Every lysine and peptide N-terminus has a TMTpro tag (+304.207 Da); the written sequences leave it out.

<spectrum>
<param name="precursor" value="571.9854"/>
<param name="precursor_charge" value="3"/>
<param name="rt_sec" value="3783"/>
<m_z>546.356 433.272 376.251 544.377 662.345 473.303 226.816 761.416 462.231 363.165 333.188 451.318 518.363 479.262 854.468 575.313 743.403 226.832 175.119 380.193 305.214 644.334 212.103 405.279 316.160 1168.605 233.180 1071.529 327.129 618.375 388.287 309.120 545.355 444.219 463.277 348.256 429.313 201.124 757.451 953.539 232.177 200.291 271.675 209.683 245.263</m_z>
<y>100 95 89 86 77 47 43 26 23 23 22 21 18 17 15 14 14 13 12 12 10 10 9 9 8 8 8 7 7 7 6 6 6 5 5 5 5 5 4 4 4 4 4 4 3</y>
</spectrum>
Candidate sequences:
#1 QIPNN[Ammonia-loss]VVSLESAR	favoured, 70%
#2 QIPN[Ammonia-loss]NVVSLESAR	outside chance, 5%
Localization is not certain.
Observed mass: 1712.934 Da
Ions assigned (first sequence): 546.356 b2 | 433.272 b1 | 662.345 y6 | 761.416 y7 | 462.231 y4 | 333.188 y3 | 518.363 a2 | 854.468 b5 | 575.313 y5 | 743.403 y7-H2O | 175.119 y1 | 305.214 whole tag | 644.334 y6-H2O | 212.103 int. PN | 405.279 a1 | 316.160 y3-NH3 | 1168.605 y11 | 309.120 int. PNN[Ammonia-loss] | 444.219 y4-H2O | 201.124 int. SL | 757.451 b4 | 953.539 b6

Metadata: The proteins underwent trypsin digestion. Data were collected on Orbitrap Fusion Lumos.